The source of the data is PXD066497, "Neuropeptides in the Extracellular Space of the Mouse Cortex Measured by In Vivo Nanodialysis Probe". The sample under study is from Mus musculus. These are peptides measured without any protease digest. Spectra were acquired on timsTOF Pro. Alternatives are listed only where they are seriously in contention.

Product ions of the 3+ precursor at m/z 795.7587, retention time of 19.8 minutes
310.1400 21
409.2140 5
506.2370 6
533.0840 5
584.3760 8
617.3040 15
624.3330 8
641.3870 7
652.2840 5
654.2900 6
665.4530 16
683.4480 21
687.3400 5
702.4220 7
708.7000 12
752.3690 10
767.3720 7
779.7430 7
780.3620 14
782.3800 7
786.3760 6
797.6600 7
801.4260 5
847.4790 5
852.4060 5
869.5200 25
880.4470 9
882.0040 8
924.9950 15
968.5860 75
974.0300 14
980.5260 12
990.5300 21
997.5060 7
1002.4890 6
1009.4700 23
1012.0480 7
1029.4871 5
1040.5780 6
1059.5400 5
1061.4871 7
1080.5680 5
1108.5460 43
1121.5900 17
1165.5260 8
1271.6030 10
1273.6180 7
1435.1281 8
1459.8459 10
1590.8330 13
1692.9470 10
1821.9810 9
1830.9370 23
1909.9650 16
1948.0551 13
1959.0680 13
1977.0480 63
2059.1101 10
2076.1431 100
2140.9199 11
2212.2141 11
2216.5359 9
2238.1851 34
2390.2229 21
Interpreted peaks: 310.1400 -> y2 +YQ, 409.2140 -> y3 +V, 1061.4871 -> y8, 584.3760 -> b5, 683.4480 -> b6 +V, 869.5200 -> b7 +W, 968.5860 -> b8 +V, 924.9950 -> b15 2+, 1977.0480 -> b16 +Q, 2076.1431 -> b17 +V, 702.4220 -> b12-H2O 2+, 1959.0680 -> b16-H2O, 980.5260 -> b16-NH3 2+, 2059.1101 -> b17-NH3
Best hit: TLIQKVWVPMKPYYTQVYQ, 0.90
Modified residues: none
Chemical formula: C115H173N25O28S
Calculated mass: 2384.2603 Da
Precursor error: -2.5 ppm
Intensity explained: 41%
Bond coverage: 8 of 18
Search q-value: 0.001
Residues whose order the peaks leave open: T1-K5, P9-K11, P12-T15, Y18-Q19